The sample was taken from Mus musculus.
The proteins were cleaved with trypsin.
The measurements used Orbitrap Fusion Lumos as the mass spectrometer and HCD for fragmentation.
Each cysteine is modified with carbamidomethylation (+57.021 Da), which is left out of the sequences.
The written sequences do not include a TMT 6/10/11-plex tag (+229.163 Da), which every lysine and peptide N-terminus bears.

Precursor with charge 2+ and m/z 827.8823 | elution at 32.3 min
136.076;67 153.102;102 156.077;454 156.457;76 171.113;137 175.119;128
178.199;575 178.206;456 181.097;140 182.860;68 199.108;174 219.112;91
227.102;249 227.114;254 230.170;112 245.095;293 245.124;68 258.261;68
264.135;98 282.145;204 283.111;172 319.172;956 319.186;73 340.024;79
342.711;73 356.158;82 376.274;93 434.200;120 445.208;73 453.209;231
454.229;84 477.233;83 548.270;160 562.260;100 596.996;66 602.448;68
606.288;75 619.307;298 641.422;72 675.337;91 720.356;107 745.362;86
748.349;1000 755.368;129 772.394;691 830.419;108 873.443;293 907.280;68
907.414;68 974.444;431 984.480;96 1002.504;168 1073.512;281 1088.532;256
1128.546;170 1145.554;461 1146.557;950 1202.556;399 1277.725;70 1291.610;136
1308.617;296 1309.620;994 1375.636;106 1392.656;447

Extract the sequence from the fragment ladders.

With a charge of 2+, the precursor at m/z 827.8823 amounts to 1653.750 Da as a neutral molecule.

Reading from the C-terminal end, the y series starts at water plus a proton (19.018):
y1 156.077: +137.059 = H
y2 227.114: +71.037 = A
y3 356.158: +129.044 = E
y4 453.209: +97.051 = P
y ion 907.414: +454.205 = a gap, left open
Difference between MH+ and the last y ion: 747.34 = a gap, left open

b series from the N-terminal end, starting value H+ (1.007):
b2 477.233: +476.226 = a gap consistent with C(+57.02) + S, after taking off the terminal +229.16
b3 548.270: +71.037 = A
b4 619.307: +71.037 = A
b5 748.349: +129.042 = E
b7 974.444: +226.095 = a gap consistent with E + P
b8 1073.512: +99.068 = V
b9 1202.556: +129.044 = E

Putting the steps together: [gap 476.226]AAE[gap 226.095]VEPEAH. This is not a full sequence.

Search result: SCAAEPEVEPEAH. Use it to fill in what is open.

476.226 Da is [+229.1629]-SC[+57.0215], whose residues add up to 476.226.
226.095 Da is PE, whose residues add up to 226.095.
Total: 1653.751 Da calculated, 1653.750 Da from the precursor.

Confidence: 99%
Interpreted peaks:
mz,ion
156.077,y1+
227.114,y2+
230.170,whole tag
356.158,y3+
445.208,y8-H2O++
453.209,y4+
477.233,b2+
548.270,b3+
619.307,b4+
720.356,a5+
748.349,b5+
907.414,y8+
974.444,b7+
1073.512,b8+
1202.556,b9+